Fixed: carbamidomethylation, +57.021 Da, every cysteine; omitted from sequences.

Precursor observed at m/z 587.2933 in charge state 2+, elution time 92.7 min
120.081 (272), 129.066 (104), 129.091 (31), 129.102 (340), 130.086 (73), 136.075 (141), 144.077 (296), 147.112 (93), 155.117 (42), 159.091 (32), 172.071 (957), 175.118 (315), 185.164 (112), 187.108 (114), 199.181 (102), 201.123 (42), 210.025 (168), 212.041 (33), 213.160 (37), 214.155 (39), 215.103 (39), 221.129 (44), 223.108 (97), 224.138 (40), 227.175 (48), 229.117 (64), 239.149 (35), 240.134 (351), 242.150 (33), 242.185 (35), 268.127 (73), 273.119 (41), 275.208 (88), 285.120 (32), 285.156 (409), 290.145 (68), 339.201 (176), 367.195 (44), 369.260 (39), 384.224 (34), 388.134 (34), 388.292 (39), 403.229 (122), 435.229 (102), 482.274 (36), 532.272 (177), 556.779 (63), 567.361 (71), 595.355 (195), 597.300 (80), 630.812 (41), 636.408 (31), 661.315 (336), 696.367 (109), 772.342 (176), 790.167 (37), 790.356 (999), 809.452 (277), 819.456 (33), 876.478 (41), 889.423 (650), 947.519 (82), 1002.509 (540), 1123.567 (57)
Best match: (+43.01)-QIVDSPRCR
Chance of being right: 80%
Competing matches: none found
Precursor neutral mass: 1172.572 Da
What each peak is: 144.08 -> a1, 172.07 -> b1, 175.12 -> y1, 185.16 -> int. IV-CO, 187.11 -> int. VD-CO, 213.16 -> int. IV, 215.10 -> int. VD, 268.13 -> b2-NH3, 285.16 -> b2, 367.20 -> b3-NH3, 384.22 -> b3, 772.34 -> y6-H2O, 790.36 -> y6, 889.42 -> y7, 1002.51 -> y8

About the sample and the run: Organism(s): Homo sapiens. Recorded for this sample: material: L-PRF conditioned medium; extract: conditioned medium, 3 kDa ultrafiltration. The protease used was trypsin. How were the spectra acquired? On LTQ Orbitrap Elite, using HCD.